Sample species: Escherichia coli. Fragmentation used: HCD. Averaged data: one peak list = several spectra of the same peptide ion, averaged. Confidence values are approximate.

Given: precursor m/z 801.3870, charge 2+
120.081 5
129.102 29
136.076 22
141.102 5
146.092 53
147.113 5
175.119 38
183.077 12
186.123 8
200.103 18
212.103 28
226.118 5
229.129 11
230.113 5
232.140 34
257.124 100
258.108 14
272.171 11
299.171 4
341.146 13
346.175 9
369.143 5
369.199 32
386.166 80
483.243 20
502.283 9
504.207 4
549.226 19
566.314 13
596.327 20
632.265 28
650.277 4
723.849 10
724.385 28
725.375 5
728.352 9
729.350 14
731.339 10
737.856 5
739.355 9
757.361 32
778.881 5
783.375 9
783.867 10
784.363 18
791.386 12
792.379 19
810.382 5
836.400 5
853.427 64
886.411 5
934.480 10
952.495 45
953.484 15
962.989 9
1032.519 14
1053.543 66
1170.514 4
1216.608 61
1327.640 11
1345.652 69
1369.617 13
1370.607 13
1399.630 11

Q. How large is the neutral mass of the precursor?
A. Multiplying (m/z − 1.00728) by 2 gives a neutral mass of 1600.759 Da.

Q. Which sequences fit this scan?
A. [+57.0215]-AQEYTVEQLNHGR, very high, 99%

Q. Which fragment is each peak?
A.
ion	m/z
Imm-Y	136.08
y1	175.12
a2	229.13
int QE-CO	230.11
y2	232.14
b2	257.12
int QE	258.11
b3-NH3	369.14
y3	369.20
b3	386.17
y4	483.24
b4	549.23
y5	596.33
b5-H2O	632.27
b5	650.28
y6	724.39
y12-H2O++	728.35
b6-H2O	731.34
precursor-H2O++	792.38
y7-NH3	836.40
y7	853.43
y8-H2O	934.48
y8	952.50
y8 isotope	953.48
y9	1053.54
y10	1216.61
y11-H2O	1327.64
y11	1345.65

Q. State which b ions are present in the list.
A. b2, b3, b4 and b5.

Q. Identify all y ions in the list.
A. y1, y2, y3, y4, y5, y6, y7, y8, y9, y10 and y11.

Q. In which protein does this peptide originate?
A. Protein translocase subunit SecF (secF, P0AG93), residues 2 to 14.